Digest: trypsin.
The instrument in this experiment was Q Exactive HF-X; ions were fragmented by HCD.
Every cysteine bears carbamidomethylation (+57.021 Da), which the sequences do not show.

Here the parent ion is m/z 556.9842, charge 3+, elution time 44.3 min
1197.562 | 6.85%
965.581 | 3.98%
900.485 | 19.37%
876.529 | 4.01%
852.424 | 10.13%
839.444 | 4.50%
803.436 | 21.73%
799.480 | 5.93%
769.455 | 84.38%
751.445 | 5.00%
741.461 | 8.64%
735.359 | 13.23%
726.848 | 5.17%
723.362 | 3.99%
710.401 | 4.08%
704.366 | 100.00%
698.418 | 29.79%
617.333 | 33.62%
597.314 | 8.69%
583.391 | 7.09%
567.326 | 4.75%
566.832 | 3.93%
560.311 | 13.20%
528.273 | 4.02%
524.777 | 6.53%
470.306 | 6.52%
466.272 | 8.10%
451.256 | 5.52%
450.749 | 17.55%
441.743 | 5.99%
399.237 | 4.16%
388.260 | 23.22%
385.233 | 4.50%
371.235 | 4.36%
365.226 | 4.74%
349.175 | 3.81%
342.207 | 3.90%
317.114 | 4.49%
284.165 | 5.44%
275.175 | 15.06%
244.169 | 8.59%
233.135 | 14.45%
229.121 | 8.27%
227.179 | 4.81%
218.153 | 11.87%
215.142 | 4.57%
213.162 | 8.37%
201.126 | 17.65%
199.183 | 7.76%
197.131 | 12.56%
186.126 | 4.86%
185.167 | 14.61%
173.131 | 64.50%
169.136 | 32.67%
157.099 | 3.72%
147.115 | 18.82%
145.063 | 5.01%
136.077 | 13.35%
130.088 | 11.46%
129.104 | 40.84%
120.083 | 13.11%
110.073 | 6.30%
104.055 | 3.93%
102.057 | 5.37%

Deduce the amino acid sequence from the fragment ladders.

Neutral precursor mass: 1667.931 Da, from m/z 556.9842 at charge 3+.

y series | from C-terminus | start H2O + H+ (19.018):
y1 147.115: +128.097 = K
y2 218.153: +71.038 = A
y3 275.175: +57.022 = G
y4 388.260: +113.085 = L/I
y6 560.311: +172.051 = a gap (could be D + G, in either order)
y7 617.333: +57.022 = G
y8 704.366: +87.033 = S
y9 803.436: +99.070 = V
y10 900.485: +97.049 = P
From: last y ion; to: whole peptide (MH+); difference: 768.45 = a gap of unknown composition

b series read N-terminus first; origin at a proton (1.007):
b? 371.235: +370.228 = a gap of unknown composition
b? 470.306: +99.071 = V
b? 583.391: +113.085 = L/I
b? 698.418: +115.027 = D
b? 769.455: +71.037 = A
b? 965.581: +196.126 = a gap (could be P + V, in either order)

These steps get as far as [370.228 Da]VLDAPVSG[172.051 Da]LGAK, leaving the gaps open. L = Leu or Ile.

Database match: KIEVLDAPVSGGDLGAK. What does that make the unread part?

- KIE: calculated 370.222, observed 370.228
- GD: calculated 172.048, observed 172.051
Calculated mass 1667.909 Da; observed 1667.931 Da.

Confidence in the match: 0.99
Peak assignments: 102.057 [imm. E], 129.104 [y1-H2O], 130.088 [y1-NH3], 145.063 [internal SG], 147.115 [y1], 169.136 [internal PV-CO], 185.167 [internal VL-CO], 197.131 [internal PV], 201.126 [y2-NH3], 213.162 [internal VL], 218.153 [y2], 229.121 [internal EV], 275.175 [y3], 284.165 [internal PVS], 317.114 [internal SGGD], 342.207 [internal IEV], 371.235 [b3], 385.233 [b7²⁺], 388.260 [y4], 441.743 [y10-H2O²⁺], 450.749 [y10²⁺], 470.306 [b4], 560.311 [y6], 583.391 [b5], 617.333 [y7], 698.418 [b6], 704.366 [y8], 741.461 [a7], 751.445 [b7-H2O], 769.455 [b7], 803.436 [y9], 900.485 [y10], 965.581 [b9]